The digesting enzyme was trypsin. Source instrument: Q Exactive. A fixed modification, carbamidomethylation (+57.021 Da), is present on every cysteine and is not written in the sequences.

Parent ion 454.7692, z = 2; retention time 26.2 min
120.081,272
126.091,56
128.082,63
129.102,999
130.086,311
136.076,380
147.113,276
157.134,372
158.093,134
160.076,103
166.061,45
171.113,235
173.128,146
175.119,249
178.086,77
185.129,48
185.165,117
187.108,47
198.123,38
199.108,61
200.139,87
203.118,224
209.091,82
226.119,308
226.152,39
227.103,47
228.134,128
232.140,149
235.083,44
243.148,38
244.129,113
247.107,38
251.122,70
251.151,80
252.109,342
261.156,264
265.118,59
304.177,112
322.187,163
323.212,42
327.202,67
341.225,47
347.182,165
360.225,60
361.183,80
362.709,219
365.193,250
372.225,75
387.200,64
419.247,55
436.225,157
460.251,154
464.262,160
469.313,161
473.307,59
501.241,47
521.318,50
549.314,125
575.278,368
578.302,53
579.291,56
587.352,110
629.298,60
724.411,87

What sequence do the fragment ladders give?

The precursor ion at m/z 454.7692 carries charge 2+, so its neutral mass is 907.524 Da.

y ions in order from the C-terminus, measured from water plus a proton (19.018):
y1 147.113: +128.095 = K
y2 261.156: +114.043 = N
y3 360.225: +99.069 = V
y4 473.307: +113.082 = L/I
y5 587.352: +114.045 = N
y6 724.411: +137.059 = H
Gap from the last y ion to MH+: 184.12 = a gap consistent with A + L/I

With a proton (1.007) as the starting point, the b ladder from the N-terminus reads:
b2 185.129: +184.122 = a gap consistent with A + L/I
b3 322.187: +137.058 = H
b5 549.314: +227.127 = a gap consistent with A + R, or L/I + N, or Q + V
Taking water and the last b ion from MH+ leaves 341.21 = a gap (residues unknown)

Together the steps give [gap 184.122]HNLVNK, with each open stretch written as its mass. Any L could be I.

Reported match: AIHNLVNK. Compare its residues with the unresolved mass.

184.122 = AI (calculated 184.121)
The peptide's calculated mass is 907.524 Da.

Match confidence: confident, 99%
Ion assignments: 129.102 (y1-H2O) | 157.134 (a2) | 130.086 (y1-NH3) | 147.113 (y1) | 261.156 (y2) | 365.193 (int(IHN)) | 362.709 (y6²⁺) | 322.187 (b3) | 464.262 (int(HNLV)) | 549.314 (b5) | 244.129 (y2-NH3) | 304.177 (b3-H2O) | 587.352 (y5) | 724.411 (y6) | 327.202 (int(NLV)) | 360.225 (y3) | 473.307 (y4) | 419.247 (y7²⁺) | 521.318 (a5) | 185.129 (b2)